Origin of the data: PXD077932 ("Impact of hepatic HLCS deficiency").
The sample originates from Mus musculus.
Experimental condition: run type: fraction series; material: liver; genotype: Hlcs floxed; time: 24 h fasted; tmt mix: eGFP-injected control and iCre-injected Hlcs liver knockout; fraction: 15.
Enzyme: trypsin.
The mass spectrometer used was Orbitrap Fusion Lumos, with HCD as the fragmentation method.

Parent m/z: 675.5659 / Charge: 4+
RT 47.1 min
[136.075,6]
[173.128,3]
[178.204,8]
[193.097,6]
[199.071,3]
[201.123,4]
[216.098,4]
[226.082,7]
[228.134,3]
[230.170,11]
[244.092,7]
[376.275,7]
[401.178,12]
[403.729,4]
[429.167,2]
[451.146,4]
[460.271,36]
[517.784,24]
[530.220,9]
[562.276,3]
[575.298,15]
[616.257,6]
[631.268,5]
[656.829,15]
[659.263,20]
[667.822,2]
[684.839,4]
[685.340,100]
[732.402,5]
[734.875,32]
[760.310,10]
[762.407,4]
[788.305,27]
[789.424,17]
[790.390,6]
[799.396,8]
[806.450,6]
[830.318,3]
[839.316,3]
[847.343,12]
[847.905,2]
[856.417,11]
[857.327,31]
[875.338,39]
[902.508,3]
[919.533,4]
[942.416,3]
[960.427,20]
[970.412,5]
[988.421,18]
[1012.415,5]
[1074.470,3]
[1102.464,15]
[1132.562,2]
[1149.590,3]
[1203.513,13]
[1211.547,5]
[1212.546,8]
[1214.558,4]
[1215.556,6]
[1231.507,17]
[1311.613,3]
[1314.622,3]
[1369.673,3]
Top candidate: REDEEESLNEVGYDDIGGC(cam)RK(tmt) [almost certain, 99%]
PTMs: carbamidomethylation on C19 and a TMT 6/10/11-plex tag on K21
Source protein: Transitional endoplasmic reticulum ATPase (Vcp, Q01853)
Location: 191-211
Measured neutral mass: 2698.234 Da
Order taken from the database: R1-D3, G17-R20
What each peak is:
[136.075,6] <Y immonium>
[173.128,3] <int(SL-CO)>
[178.204,8] <?>
[193.097,6] <?>
[199.071,3] <?>
[201.123,4] <int(SL)>
[216.098,4] <int(NE-CO)>
[226.082,7] <int(NE-H2O)>
[228.134,3] <int(LN)>
[230.170,11] <tag ion>
[244.092,7] <int(NE)>
[376.275,7] <y1>
[401.178,12] <b3>
[403.729,4] <y5^2>
[429.167,2] <b7-H2O^2>
[451.146,4] <int(GYDD)>
[460.271,36] <y6^2>
[517.784,24] <y7^2>
[530.220,9] <b4>
[562.276,3] <?>
[575.298,15] <y8^2>
[616.257,6] <b10^2>
[631.268,5] <a5>
[656.829,15] <y9^2>
[659.263,20] <b5>
[667.822,2] <?>
[684.839,4] <?>
[685.340,100] <y10^2>
[732.402,5] <y4-NH3>
[734.875,32] <y11^2>
[760.310,10] <a6>
[762.407,4] <?>
[788.305,27] <b6>
[789.424,17] <y5-NH3>
[790.390,6] <y12-H2O^2>
[799.396,8] <y12^2>
[806.450,6] <y5>
[830.318,3] <?>
[839.316,3] <?>
[847.343,12] <a7>
[847.905,2] <y13-NH3^2>
[856.417,11] <y13^2>
[857.327,31] <b7-H2O>
[875.338,39] <b7>
[902.508,3] <y6-NH3>
[919.533,4] <y6>
[942.416,3] <?>
[960.427,20] <a8>
[970.412,5] <b8-H2O>
[988.421,18] <b8>
[1012.415,5] <?>
[1074.470,3] <a9>
[1102.464,15] <b9>
[1132.562,2] <y8-NH3>
[1149.590,3] <y8>
[1203.513,13] <a10>
[1211.547,5] <?>
[1212.546,8] <?>
[1214.558,4] <?>
[1215.556,6] <?>
[1231.507,17] <b10>
[1311.613,3] <?>
[1314.622,3] <?>
[1369.673,3] <y10>